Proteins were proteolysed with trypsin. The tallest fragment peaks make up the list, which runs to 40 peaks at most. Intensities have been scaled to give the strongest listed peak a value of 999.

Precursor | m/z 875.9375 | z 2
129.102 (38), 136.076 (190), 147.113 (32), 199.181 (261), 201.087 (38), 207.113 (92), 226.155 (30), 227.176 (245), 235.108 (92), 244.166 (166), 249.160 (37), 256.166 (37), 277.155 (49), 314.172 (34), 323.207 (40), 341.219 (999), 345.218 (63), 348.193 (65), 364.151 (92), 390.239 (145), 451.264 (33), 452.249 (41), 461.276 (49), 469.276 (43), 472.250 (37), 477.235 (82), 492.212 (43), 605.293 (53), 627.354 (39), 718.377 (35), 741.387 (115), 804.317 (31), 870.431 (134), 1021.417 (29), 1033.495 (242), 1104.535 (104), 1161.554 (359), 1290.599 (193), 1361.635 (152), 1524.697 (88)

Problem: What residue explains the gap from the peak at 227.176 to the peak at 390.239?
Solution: The observed gap, 163.063, agrees with the residue mass of tyrosine (Y), 163.063.

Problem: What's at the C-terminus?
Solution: Lysine (K)

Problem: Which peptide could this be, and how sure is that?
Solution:
1) ILYAEGAYENSAQPPK, good
2) ILYAEGAYESNAQPPK, speculative

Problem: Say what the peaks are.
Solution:
m/z 147.113: y1
m/z 244.166: y2
m/z 341.219: y3
m/z 469.276: y4
m/z 741.387: y7
m/z 870.431: y8
m/z 1033.495: y9
m/z 1104.535: y10
m/z 1161.554: y11
m/z 1290.599: y12
m/z 1361.635: y13
m/z 1524.697: y14
m/z 227.176: b2
m/z 390.239: b3
m/z 461.276: b4
m/z 718.377: b7
m/z 129.102: y1-18
m/z 226.155: y2-18
m/z 323.207: y3-18
m/z 451.264: y4-18
m/z 452.249: y4-17
m/z 199.181: a2
m/z 201.087: int. AE
m/z 207.113: int. YA-28
m/z 235.108: int. YA
m/z 249.160: int. LY-28
m/z 277.155: int. LY
m/z 348.193: int. LYA
m/z 364.151: int. YAE
m/z 477.235: int. LYAE
m/z 136.076: imm. Y

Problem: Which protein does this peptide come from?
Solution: C4-type zinc ribbon domain-containing protein (BB468_03490, A0A2A6YGR9, Helicobacter pylori), residues 229 to 244; it is shared, with other genes numbering 9.

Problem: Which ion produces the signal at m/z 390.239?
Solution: That peak, m/z 390.239, is b3: the first 3 residues (ILY), charge 1+.

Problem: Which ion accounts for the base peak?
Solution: For m/z 341.219, the assignment is y3: the last 3 residues (PPK), charge 1+.